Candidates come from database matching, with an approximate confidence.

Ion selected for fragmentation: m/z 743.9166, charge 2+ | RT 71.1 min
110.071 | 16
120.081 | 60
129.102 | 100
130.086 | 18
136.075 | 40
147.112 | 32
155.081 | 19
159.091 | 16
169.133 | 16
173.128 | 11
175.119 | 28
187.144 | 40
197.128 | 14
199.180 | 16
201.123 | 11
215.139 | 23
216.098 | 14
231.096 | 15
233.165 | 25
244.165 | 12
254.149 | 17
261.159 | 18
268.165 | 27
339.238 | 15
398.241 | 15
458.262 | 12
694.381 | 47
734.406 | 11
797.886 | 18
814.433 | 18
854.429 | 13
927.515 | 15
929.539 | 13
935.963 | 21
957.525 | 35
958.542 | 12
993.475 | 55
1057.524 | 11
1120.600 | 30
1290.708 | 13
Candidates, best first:
  VPGLYGLNNGELIK: 0.99
Theoretical neutral mass: 1485.8191 Da
Precursor mass error: -0.3 ppm
Explained intensity: 43%
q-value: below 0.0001
Residues whose order the peaks leave open: G6-N8, N9-I13
Annotated peaks: 147.11 (y1), 957.53 (y9), 1120.60 (y10), 1290.71 (y12), 694.38 (y13 2+), 197.13 (b2), 254.15 (b3), 814.43 (b8), 129.10 (y1-H2O), 130.09 (y1-NH3), 169.13 (a2), 268.17 (PGL internal), 136.08 (imm Y)

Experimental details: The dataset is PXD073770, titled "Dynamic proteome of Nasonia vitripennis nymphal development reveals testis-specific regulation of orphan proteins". Source species: Nasonia vitripennis. Proteolytic enzyme: trypsin. Mass spectrometer used: Q Exactive HF.